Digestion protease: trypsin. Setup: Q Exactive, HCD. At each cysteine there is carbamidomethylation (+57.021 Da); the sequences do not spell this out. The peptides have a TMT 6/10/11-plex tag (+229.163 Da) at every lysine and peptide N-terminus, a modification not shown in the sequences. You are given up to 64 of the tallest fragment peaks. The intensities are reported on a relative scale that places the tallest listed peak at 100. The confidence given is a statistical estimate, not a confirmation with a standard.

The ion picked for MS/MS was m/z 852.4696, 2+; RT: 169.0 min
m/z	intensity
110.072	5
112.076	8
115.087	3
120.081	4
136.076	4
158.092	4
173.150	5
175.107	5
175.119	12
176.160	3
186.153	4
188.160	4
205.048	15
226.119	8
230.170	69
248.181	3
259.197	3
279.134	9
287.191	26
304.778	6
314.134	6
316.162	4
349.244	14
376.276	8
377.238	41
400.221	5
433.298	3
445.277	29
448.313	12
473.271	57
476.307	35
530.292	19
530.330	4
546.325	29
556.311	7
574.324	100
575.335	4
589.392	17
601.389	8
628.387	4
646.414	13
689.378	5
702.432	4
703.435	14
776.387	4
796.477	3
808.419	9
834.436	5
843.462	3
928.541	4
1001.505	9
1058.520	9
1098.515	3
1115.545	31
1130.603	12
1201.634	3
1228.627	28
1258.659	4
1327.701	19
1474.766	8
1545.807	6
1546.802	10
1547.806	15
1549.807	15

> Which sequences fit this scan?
{"FVIGGPQSDAGLTGR": "99%"}

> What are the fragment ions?
574.32: y6 | 230.17: whole tag | 377.24: b1 | 476.31: b2 | 1115.55: y12 | 1228.63: y13 | 1327.70: y14 | 589.39: b3 | 349.24: a1 | 703.44: b5 | 646.41: b4 | 448.31: a2 | 175.12: y1 | 1130.60: b9 | 1001.51: y10 | 1058.52: y11 | 226.12: PQ internal | 556.31: y6-H2O | 158.09: y1-NH3 | 316.16: y3-NH3 | 1258.66: b11 | 776.39: y8 | 928.54: b7 | 120.08: immonium F | 1201.63: b10 | 843.46: prec-H2O^2+ | 1098.52: y12-NH3

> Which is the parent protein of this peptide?
S-adenosylmethionine synthase (A0A3G1GJY4), residues 261 to 275.

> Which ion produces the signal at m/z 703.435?
Ion b5 is the peak at m/z 703.435: the first 5 residues (FVIGG), charge 1+.

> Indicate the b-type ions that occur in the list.
b1, b2, b3, b4, b5, b7, b9, b10 and b11.

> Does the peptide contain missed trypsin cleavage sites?
No missed sites.